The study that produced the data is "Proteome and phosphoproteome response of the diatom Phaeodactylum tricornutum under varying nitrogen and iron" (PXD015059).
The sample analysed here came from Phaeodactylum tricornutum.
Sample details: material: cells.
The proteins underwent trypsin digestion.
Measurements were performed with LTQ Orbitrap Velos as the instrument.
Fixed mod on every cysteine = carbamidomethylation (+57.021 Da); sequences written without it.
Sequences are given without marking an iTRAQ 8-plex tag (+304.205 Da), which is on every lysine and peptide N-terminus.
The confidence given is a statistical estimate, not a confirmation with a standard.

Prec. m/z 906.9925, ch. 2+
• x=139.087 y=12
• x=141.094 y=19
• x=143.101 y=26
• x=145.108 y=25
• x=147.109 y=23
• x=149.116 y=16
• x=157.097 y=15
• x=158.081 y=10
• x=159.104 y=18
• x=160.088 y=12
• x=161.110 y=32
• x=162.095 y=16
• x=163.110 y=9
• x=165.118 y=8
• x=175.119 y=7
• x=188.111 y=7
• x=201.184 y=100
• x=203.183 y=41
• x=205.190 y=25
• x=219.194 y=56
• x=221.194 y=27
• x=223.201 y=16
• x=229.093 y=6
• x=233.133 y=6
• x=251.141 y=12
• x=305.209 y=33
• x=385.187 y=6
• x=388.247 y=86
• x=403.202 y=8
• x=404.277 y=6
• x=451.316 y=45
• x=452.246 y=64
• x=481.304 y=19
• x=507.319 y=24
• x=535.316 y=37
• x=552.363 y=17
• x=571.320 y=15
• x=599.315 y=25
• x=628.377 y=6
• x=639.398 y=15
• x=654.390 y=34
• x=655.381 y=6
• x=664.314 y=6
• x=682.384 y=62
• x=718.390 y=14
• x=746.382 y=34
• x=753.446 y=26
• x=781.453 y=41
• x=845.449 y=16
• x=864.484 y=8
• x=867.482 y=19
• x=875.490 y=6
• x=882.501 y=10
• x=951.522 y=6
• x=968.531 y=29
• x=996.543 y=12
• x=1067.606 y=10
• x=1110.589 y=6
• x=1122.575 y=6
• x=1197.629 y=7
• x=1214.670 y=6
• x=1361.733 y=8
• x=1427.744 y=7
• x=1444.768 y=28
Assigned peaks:
  451.316 y1
  552.363 y2
  639.398 y3
  753.446 y4
  867.482 y5
  968.531 y6
  1067.606 y7
  1214.670 y8
  1361.733 y9
  452.246 b1
  599.315 b2
  746.382 b3
  845.449 b4
  1197.629 y8-NH3
  535.316 b2-CH4SO
  682.384 b3-CH4SO
  781.453 b4-CH4SO
  882.501 b5-CH4SO
  996.543 b6-CH4SO
  1110.589 b7-CH4SO
  571.320 a2
  718.390 a3
Peptide candidates:
1. M[Oxidation]FFVTNNSTK, 99%
Molecular formula: C67[13C]14H129N19[15N]2O23S
Backbone bonds with an ion: 9 of 9
Taxon: Phaeodactylum tricornutum